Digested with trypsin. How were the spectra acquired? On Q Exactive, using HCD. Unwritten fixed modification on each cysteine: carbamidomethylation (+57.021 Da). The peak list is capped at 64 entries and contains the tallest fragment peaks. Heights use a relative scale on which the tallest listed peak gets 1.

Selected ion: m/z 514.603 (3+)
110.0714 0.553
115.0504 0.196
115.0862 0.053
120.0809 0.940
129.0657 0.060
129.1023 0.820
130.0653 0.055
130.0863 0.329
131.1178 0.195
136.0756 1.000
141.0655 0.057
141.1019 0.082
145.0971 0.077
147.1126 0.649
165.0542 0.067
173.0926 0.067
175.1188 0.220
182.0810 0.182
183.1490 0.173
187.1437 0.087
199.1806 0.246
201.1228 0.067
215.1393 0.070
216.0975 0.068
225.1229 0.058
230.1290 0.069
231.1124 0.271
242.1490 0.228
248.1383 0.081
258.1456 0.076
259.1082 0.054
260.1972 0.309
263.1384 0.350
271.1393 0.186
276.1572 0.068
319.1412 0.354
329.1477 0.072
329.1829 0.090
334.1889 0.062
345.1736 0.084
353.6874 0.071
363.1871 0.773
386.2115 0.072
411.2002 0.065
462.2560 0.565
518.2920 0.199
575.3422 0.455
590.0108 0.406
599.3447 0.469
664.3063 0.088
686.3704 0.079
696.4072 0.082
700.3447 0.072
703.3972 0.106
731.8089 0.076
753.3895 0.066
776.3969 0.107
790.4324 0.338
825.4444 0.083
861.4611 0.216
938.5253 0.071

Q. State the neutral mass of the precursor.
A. The expression (m/z − 1.00728) × 3 evaluates to 1540.787 Da.

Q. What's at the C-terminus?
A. Lysine, i.e. K.

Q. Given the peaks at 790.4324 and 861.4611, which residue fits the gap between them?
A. The peaks are 71.0287 apart, matching alanine (A) with residue mass 71.0371.

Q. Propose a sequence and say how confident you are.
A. QFYK[GG]ASQLVSEK, secure

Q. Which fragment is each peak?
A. [(147.11, "y1"), (276.16, "y2"), (363.19, "y3"), (462.26, "y4"), (575.34, "y5"), (703.40, "y6"), (790.43, "y7"), (861.46, "y8"), (129.10, "y1-H2O"), (130.09, "y1-NH3"), (258.15, "y2-H2O"), (345.17, "y3-H2O"), (173.09, "y3-H2O(2+)"), (686.37, "y6-NH3"), (259.11, "b2-NH3"), (664.31, "b4-NH3"), (248.14, "a2"), (411.20, "a3"), (216.10, "int(SQ)"), (242.15, "int(QL)"), (329.18, "int(SQL)"), (120.08, "Imm-F"), (136.08, "Imm-Y")]